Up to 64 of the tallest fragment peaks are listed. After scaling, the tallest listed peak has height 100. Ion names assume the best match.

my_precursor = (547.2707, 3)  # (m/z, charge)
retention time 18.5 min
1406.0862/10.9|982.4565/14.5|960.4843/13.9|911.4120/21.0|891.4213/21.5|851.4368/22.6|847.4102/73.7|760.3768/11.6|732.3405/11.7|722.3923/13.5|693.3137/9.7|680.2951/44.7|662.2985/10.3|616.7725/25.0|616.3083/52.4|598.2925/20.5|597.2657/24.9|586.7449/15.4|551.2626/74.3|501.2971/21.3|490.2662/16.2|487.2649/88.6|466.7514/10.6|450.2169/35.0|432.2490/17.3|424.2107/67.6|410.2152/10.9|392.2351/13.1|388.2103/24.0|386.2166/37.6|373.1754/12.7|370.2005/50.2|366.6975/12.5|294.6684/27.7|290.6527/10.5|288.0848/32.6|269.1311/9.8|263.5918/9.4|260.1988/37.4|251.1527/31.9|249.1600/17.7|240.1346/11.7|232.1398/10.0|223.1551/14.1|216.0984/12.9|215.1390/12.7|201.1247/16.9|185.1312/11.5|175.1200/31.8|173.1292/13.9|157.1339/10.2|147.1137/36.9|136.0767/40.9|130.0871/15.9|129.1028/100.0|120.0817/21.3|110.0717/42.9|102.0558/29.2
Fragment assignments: 175.1200 = y1 +R, 450.2169 = y4 +GAM[Oxidation], 551.2626 = y5 +T, 680.2951 = y6 +E, 251.1527 = b2 +HL, 388.2103 = b3 +H, 501.2971 = b4 +I, 294.6684 = b5^2 +S, 366.6975 = b7^2 +SG, 847.4102 = b8 +D, 424.2107 = b8^2, 960.4843 = b9 +L, 386.2166 = y4-CH4SO, 487.2649 = y5-CH4SO, 616.3083 = y6-CH4SO, 662.2985 = y6-H2O, 370.2005 = b3-H2O, 223.1551 = a2, 373.1754 = internal-SGDL, 102.0558 = immonium E, 110.0717 = immonium H
Top hit: HLHISSGDLETGAM[Oxidation]R
Confidence in the match: 0.99
Modified residues: oxidation on M14
Source protein: Glutamyl-tRNA(Gln) amidotransferase subunit B, mitochondrial (PET112, P33893)
Position in protein: 212-226

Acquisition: Species of origin: Saccharomyces cerevisiae. Conditions of this sample: material: mitochondria; genotype: fmp40 deletion; method: Orbitrap Exploris 480, DDA positive mode. Cleavage enzyme: trypsin. MS2 fragmentation method: HCD.